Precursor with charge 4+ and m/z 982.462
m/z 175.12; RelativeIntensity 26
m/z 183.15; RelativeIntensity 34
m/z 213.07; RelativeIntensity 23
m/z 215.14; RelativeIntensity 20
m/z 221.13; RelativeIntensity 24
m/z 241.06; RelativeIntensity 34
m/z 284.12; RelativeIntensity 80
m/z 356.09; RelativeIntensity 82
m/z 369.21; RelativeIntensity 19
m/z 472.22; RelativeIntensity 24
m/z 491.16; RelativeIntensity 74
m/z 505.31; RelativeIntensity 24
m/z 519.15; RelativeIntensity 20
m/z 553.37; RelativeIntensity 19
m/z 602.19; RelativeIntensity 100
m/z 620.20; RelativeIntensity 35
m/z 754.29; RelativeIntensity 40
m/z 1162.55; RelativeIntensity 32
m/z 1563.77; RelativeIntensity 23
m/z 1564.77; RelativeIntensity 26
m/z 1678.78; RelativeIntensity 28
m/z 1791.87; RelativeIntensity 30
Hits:
* C[Pyro-carbamidomethyl]PDYTC[Carbamidomethyl]PITFSSPADITILLDGSASVGSHNFDTTKR: low, 40%
* something unlisted: low, 60%
Measured neutral mass: 3925.819 Da
Matched peaks:
602.19: b5-H2O
356.09: b3
284.12: int. PAD
491.16: a4
620.20: b5
241.06: b2
1162.55: y10
1791.87: y17
1678.78: y16
1564.77: y15 isotope
175.12: y1
505.31: y4
213.07: a2
1563.77: y15
519.15: b4
215.14: int. IT

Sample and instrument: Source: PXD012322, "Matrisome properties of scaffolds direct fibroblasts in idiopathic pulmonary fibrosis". The sample under study is from Homo sapiens. Recorded for this sample: clinical group: healthy. Proteolysis was carried out with trypsin. Instrument: Q Exactive, HCD.